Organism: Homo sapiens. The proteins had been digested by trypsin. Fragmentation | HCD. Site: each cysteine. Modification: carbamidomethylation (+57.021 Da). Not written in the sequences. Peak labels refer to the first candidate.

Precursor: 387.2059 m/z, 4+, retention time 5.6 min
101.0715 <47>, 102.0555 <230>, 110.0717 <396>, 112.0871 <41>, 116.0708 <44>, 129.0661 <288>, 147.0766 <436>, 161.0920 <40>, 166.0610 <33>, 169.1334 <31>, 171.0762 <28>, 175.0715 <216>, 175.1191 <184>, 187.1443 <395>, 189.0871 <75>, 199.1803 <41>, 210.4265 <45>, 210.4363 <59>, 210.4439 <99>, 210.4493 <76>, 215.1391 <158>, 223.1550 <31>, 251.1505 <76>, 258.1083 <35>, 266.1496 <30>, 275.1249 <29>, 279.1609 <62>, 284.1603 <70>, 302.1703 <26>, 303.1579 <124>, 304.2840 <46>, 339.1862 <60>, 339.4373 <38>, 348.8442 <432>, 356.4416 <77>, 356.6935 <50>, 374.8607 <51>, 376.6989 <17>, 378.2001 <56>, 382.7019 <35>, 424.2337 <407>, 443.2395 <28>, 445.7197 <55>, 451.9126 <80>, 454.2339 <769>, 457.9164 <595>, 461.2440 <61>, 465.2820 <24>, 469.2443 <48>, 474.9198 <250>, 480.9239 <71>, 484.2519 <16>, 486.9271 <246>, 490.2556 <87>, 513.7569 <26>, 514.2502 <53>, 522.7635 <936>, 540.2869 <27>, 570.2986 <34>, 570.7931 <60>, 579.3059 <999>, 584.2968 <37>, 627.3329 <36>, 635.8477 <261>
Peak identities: 175.1191 [y1 +R] | 454.2339 [y7(2+)] | 303.1579 [y7(3+)] | 522.7635 [y8(2+) +H] | 348.8442 [y8(3+)] | 579.3059 [y9(2+) +L] | 635.8477 [y10(2+) +L] | 424.2337 [y10(3+)] | 457.9164 [y11(3+) +T] | 486.9271 [y12(3+) +S] | 175.0715 [b2 +SS] | 376.6989 [y6-18(2+)] | 445.7197 [y7-17(2+)] | 513.7569 [y8-18(2+)] | 514.2502 [y8-17(2+)] | 570.2986 [y9-18(2+)] | 570.7931 [y9-17(2+)] | 627.3329 [y10-17(2+)] | 258.1083 [b3-18] | 147.0766 [a2] | 382.7019 [precursor-18(4+)] | 161.0920 [int. ST-28] | 171.0762 [int. ST-18] | 187.1443 [int. TL-28] | 189.0871 [int. ST] | 215.1391 [int. TL] | 223.1550 [int. LH-28] | 251.1505 [int. LH] | 275.1249 [int. HH] | 284.1603 [int. STL-18] | 302.1703 [int. STL] | 465.2820 [int. TLLH] | 101.0715 [immonium Q] | 110.0717 [immonium H] | 112.0871 [immonium R-17]
Peptide: SSTLLHHQSSHRR
Probability: 99%
PTMs: none; Formula: C63H104N26O20; Monoisotopic mass: 1544.7920 Da; Precursor error: +1.6 ppm; Share of listed intensity explained: 78%; Cleavages seen: 7 of 12; Order not shown by the fragments: H7-R12